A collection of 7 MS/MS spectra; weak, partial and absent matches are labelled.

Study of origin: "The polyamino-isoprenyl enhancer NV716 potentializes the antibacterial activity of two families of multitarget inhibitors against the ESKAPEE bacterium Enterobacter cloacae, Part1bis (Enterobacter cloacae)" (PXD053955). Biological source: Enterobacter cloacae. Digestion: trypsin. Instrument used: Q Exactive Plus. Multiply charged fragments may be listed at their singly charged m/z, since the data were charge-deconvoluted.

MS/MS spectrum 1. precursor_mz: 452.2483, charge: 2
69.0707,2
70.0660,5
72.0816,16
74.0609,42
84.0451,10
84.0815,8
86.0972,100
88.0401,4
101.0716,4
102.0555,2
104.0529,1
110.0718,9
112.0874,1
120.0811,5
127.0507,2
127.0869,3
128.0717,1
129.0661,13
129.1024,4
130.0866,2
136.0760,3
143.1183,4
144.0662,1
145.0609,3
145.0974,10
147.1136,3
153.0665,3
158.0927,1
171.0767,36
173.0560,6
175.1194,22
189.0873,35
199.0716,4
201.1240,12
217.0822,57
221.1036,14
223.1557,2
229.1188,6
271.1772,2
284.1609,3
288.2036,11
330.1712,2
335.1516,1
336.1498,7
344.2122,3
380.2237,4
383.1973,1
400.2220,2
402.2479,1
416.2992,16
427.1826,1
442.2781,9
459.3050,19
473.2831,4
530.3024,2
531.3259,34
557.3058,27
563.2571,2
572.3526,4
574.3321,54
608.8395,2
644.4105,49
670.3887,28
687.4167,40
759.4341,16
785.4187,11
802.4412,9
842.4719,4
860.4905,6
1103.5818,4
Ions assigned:
* 74.0609 = a1
* 86.0972 = imm L/I
* 88.0401 = imm D
* 112.0874 = imm R-NH3
* 158.0927 = y1-NH3
* 175.1194 = y1
* 189.0873 = a2
* 199.0716 = b2-H2O
* 201.1240 = internal DI-CO
* 217.0822 = b2
* 229.1188 = internal DI
* 271.1772 = y2-NH3
* 288.2036 = y2
* 344.2122 = y5++
* 400.2220 = internal IDK(carb)
* 427.1826 = b4-H2O
* 442.2781 = y3-NH3
* 459.3050 = y3
* 557.3058 = y4-NH3
* 574.3321 = y4
* 670.3887 = y5-NH3
* 687.4167 = y5
* 785.4187 = y6-NH3
* 802.4412 = y6
Ranked matches:
- TDIDK(carb)IR	0.90
Precursor error: -0.1 ppm; Observed mass: 902.482 Da

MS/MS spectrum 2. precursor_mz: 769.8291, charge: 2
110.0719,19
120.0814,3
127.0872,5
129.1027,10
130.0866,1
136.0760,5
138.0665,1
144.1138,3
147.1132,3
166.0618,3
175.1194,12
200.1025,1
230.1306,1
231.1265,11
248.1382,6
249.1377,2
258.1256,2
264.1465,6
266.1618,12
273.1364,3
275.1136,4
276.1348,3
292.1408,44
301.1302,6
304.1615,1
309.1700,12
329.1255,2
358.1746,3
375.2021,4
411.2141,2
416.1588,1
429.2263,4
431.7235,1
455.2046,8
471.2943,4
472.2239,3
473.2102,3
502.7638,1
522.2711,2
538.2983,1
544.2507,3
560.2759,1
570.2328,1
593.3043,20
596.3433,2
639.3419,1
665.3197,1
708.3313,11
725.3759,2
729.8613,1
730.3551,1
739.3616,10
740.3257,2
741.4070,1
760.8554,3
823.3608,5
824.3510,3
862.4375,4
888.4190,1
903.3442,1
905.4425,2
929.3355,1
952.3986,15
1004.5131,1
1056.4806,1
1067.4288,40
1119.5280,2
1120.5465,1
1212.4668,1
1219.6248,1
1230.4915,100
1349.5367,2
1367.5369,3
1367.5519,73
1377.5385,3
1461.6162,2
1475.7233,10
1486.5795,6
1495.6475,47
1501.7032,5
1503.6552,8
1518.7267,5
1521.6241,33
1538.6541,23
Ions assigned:
* 110.0719 = imm H
* 120.0814 = imm F
* 136.0760 = imm Y
* 144.1138 = a1
* 175.1194 = y1
* 273.1364 = internal HY-CO
* 292.1408 = b2-NH3
* 301.1302 = internal HY
* 304.1615 = y2
* 309.1700 = b2
* 358.1746 = y3-NH3
* 375.2021 = y3
* 416.1588 = internal HYD
* 455.2046 = b3-NH3
* 472.2239 = b3
* 522.2711 = y4
* 570.2328 = b4-NH3
* 593.3043 = y5
* 708.3313 = y6
* 823.3608 = y7
* 929.3355 = b7-NH3
* 952.3986 = y8
* 1067.4288 = y9
* 1212.4668 = y10-H2O
* 1230.4915 = y10
* 1349.5367 = y11-H2O
* 1367.5519 = y11
* 1538.6541 = parent
Ranked matches:
- K(carb)HYDEDDAFAER	0.60
- (carb)-KHYDEDDAFAER	0.30
Localization is not certain.
From protein: Arginine--tRNA ligase (argS, A0A7H8UFN4); Organism: Enterobacter cloacae; Observed mass: 1537.644 Da

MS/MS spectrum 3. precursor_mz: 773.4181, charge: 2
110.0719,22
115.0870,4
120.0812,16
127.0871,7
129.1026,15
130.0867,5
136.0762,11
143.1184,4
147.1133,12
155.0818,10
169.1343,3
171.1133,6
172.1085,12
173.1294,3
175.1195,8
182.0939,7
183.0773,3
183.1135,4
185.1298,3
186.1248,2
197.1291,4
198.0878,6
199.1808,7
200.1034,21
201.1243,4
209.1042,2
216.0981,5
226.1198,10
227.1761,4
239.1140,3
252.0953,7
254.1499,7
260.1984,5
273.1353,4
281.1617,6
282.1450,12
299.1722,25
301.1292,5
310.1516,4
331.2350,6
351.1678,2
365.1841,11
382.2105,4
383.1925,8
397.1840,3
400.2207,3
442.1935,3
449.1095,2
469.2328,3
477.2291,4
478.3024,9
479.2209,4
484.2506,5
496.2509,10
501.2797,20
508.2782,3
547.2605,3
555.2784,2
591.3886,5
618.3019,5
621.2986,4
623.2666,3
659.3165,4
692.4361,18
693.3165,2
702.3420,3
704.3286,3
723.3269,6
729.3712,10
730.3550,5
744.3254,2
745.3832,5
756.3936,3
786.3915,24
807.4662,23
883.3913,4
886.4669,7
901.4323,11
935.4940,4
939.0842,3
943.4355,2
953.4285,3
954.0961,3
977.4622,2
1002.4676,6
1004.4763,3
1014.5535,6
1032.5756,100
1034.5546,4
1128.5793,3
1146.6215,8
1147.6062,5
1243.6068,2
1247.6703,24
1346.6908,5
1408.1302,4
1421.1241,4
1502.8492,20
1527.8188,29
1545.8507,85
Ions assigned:
* 120.0812 = imm F
* 129.1026 = y1-H2O
* 130.0867 = y1-NH3
* 143.1184 = internal AV-CO
* 147.1133 = y1
* 171.1133 = internal AV
* 172.1085 = a2
* 173.1294 = internal VT-CO
* 182.0939 = b2-H2O
* 183.0773 = b2-NH3
* 183.1135 = internal VT-H2O
* 185.1298 = internal AI
* 198.0878 = internal TN-H2O
* 200.1034 = b2
* 201.1243 = internal VT
* 216.0981 = internal TN
* 226.1198 = internal PQ
* 260.1984 = y2
* 281.1617 = b3-H2O
* 282.1450 = b3-NH3
* 299.1722 = b3
* 331.2350 = y3
* 382.2105 = b4-H2O
* 383.1925 = b4-NH3
* 400.2207 = b4
* 442.1935 = internal PQN(deam)T
* 478.3024 = y4
* 496.2509 = b5-H2O
* 508.2782 = y9-NH3++
* 555.2784 = internal PQN(deam)TL
* 591.3886 = y5
* 692.4361 = y6
* 807.4662 = y7
* 1032.5756 = y9
* 1146.6215 = y10
* 1247.6703 = y11
Ranked matches:
- QAVTNPQN(deam)TLFAIK	0.98
Precursor error: +1.2 ppm; Observed mass: 1544.822 Da

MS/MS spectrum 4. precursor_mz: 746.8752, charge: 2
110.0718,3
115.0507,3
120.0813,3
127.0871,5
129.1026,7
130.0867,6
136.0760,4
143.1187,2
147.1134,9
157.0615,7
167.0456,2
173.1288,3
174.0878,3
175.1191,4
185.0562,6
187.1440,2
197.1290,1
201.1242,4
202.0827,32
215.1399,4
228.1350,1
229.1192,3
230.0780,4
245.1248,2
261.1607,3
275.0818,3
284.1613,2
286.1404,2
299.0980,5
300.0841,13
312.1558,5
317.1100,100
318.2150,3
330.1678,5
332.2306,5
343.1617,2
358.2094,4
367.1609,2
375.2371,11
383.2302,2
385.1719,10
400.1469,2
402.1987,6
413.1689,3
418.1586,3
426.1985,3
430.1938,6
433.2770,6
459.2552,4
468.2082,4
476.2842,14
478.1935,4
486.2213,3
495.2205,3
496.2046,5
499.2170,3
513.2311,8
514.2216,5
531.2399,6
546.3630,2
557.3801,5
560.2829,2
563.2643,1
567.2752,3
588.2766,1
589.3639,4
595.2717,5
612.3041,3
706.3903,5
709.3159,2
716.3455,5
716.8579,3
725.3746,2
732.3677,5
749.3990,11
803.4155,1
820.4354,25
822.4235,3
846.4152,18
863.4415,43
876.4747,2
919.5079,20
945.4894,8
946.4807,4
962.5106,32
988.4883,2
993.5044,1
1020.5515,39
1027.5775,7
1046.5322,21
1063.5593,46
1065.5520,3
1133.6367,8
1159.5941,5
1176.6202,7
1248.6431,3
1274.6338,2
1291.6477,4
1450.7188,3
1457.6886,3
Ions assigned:
* 129.1026 = y1-H2O
* 130.0867 = y1-NH3
* 147.1134 = y1
* 173.1288 = internal TV-CO
* 174.0878 = a2
* 185.0562 = b2-NH3
* 187.1440 = internal LT-CO
* 197.1290 = internal LT-H2O
* 201.1242 = internal TV
* 202.0827 = b2
* 215.1399 = internal LT
* 229.1192 = internal DL
* 230.0780 = internal ND
* 275.0818 = internal NC(cam)
* 299.0980 = b3-H2O
* 300.0841 = b3-NH3
* 312.1558 = internal DLT-H2O
* 317.1100 = b3
* 318.2150 = y2
* 330.1678 = internal DLT
* 343.1617 = internal NDL
* 358.2094 = y3-NH3
* 375.2371 = y3
* 402.1987 = a4
* 413.1689 = b4-NH3
* 430.1938 = b4
* 459.2552 = y4-NH3
* 476.2842 = y4
* 513.2311 = b5-H2O
* 531.2399 = b5
* 589.3639 = y5
* 612.3041 = b6-H2O
* 732.3677 = y6-NH3
* 749.3990 = y6
* 846.4152 = y7-NH3
* 863.4415 = y7
* 945.4894 = y8-NH3
* 962.5106 = y8
* 1046.5322 = y9-NH3
* 1063.5593 = y9
* 1274.6338 = y11-NH3
Ranked matches:
- SNDLTVNC(cam)LTGK(carb)K	0.90
Precursor error: +0.5 ppm; Observed mass: 1491.736 Da

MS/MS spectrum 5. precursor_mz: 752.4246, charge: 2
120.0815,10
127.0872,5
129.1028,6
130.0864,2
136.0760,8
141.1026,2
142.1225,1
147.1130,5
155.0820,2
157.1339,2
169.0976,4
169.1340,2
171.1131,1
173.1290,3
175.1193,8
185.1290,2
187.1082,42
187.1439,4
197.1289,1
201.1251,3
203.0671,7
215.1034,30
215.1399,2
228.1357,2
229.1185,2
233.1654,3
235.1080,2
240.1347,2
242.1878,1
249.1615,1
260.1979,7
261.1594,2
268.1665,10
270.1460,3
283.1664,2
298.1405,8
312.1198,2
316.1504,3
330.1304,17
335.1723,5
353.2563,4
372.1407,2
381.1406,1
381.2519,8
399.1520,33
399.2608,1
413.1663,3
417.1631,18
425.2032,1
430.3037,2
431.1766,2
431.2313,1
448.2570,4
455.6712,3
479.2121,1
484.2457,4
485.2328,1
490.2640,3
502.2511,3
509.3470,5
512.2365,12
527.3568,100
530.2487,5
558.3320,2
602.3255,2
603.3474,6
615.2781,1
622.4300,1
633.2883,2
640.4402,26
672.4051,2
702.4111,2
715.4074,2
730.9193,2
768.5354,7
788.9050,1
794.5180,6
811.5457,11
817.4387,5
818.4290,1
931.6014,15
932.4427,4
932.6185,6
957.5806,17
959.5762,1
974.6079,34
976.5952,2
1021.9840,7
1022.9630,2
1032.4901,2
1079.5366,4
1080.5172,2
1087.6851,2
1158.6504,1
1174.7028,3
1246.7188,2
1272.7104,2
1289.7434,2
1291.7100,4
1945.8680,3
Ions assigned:
* 127.0872 = internal PG-CO
* 129.1028 = y1-H2O
* 130.0864 = y1-NH3
* 136.0760 = imm Y
* 147.1130 = y1
* 155.0820 = internal PG
* 171.1131 = internal GL
* 173.1290 = internal SI-CO
* 187.1082 = a2
* 201.1251 = internal SI
* 203.0671 = internal DS
* 215.1034 = b2
* 242.1878 = y2-H2O
* 260.1979 = y2
* 268.1665 = internal IPG
* 298.1405 = internal DSI-H2O
* 312.1198 = b3-H2O
* 316.1504 = internal DSI
* 330.1304 = b3
* 335.1723 = internal YK(carb)
* 381.2519 = internal IPGL
* 399.1520 = b4-H2O
* 417.1631 = b4
* 430.3037 = y4
* 448.2570 = internal IYK(carb)
* 479.2121 = internal DSIY
* 502.2511 = a5
* 512.2365 = b5-H2O
* 527.3568 = y5
* 530.2487 = b5
* 640.4402 = y6
* 794.5180 = y7-NH3
* 811.5457 = y7
* 957.5806 = y8-NH3
* 974.6079 = y8
* 1087.6851 = y9
* 1289.7434 = y11
Ranked matches:
- DVDSIYK(carb)IPGLLK	0.90
Precursor error: +0.1 ppm; Observed mass: 1502.835 Da

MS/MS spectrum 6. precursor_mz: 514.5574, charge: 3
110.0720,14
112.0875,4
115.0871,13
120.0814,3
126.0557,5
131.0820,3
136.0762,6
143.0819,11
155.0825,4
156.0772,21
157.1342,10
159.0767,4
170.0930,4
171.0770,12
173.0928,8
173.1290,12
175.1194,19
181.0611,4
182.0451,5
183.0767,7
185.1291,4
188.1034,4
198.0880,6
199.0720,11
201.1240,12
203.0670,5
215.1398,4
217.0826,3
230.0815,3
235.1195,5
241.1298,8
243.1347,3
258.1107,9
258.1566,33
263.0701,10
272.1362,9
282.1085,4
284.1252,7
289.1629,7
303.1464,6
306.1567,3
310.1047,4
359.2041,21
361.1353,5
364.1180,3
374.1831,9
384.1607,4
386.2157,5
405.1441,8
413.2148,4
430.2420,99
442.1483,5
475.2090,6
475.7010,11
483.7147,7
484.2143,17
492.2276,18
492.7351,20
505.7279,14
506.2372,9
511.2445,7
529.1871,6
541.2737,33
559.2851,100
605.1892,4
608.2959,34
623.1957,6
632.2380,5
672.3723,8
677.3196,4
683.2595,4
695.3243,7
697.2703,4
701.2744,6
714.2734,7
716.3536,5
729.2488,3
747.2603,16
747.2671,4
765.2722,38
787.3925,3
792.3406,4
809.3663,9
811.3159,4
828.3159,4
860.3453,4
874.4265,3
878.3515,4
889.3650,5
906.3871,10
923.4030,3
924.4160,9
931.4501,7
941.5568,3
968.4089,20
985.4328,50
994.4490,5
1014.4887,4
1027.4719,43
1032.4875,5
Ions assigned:
* 110.0720 = imm H
* 120.0814 = imm F
* 156.0772 = y1
* 188.1034 = a2
* 198.0880 = b2-H2O
* 199.0720 = b2-NH3
* 303.1464 = y2
* 374.1831 = y3
* 511.2445 = y4
* 529.1871 = b5-H2O
* 608.2959 = y5
* 677.3196 = y6-H2O
* 695.3243 = y6
* 714.2734 = b7-H2O
* 792.3406 = y7-NH3
* 809.3663 = y7
* 828.3159 = b8-H2O
* 906.3871 = y8-NH3
* 923.4030 = y8
* 994.4490 = y9
Ranked matches:
- QSEDSANNSPHAFH at M+1	0.90
From protein: Mlc titration factor A (mtfA, A0A7H8UGH6); Organism: Enterobacter cloacae; Observed mass: 1540.650 Da (M+1 peak)

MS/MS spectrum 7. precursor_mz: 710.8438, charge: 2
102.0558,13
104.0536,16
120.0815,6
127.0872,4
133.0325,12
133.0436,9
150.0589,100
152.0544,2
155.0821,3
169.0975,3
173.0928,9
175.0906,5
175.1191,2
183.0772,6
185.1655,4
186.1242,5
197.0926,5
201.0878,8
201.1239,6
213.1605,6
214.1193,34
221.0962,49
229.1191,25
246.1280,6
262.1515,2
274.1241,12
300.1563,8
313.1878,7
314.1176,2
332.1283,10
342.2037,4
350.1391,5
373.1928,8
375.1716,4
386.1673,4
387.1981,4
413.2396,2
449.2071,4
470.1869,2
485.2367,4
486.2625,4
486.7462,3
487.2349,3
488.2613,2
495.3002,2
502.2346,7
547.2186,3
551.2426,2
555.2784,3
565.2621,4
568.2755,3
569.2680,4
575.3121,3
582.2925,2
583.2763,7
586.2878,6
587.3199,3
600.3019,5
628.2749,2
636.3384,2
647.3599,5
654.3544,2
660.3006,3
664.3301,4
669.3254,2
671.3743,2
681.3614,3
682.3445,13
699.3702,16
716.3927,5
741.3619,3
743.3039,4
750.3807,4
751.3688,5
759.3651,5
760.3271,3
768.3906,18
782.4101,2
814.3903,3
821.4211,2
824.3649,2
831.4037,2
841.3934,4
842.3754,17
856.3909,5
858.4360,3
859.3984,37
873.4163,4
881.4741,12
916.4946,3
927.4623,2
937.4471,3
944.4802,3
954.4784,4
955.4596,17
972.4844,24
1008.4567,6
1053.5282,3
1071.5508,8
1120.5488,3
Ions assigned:
* 102.0558 = imm E
* 104.0536 = imm M
* 133.0436 = imm C(cam)
* 150.0589 = y1
* 173.0928 = internal EA-CO
* 183.0772 = internal EA-H2O
* 185.1655 = internal IV-CO
* 186.1242 = a2
* 197.0926 = b2-NH3
* 201.0878 = internal EA
* 201.1239 = internal VE-CO
* 213.1605 = internal IV
* 214.1193 = b2
* 221.0962 = y2
* 229.1191 = internal VE
* 246.1280 = internal LC(cam)-CO
* 274.1241 = internal LC(cam)
* 300.1563 = internal VEA
* 313.1878 = b3
* 332.1283 = y3-H2O
* 342.2037 = internal IVE
* 350.1391 = y3
* 373.1928 = internal C(cam)IV
* 375.1716 = internal TLC(cam)
* 386.1673 = internal NVGD
* 413.2396 = internal IVEA
* 449.2071 = y4
* 485.2367 = b5
* 502.2346 = internal C(cam)IVE
* 568.2755 = b6-H2O
* 586.2878 = b6
* 671.3743 = a7
* 681.3614 = b7-H2O
* 682.3445 = b7-NH3
* 699.3702 = b7
* 831.4037 = a8
* 841.3934 = b8-H2O
* 842.3754 = b8-NH3
* 859.3984 = b8
* 954.4784 = b9-H2O
* 955.4596 = b9-NH3
* 972.4844 = b9
* 1071.5508 = b10
Ranked matches:
- VNVGDTLC(cam)IVEAM	0.99
Precursor error: -0.5 ppm; Observed mass: 1419.673 Da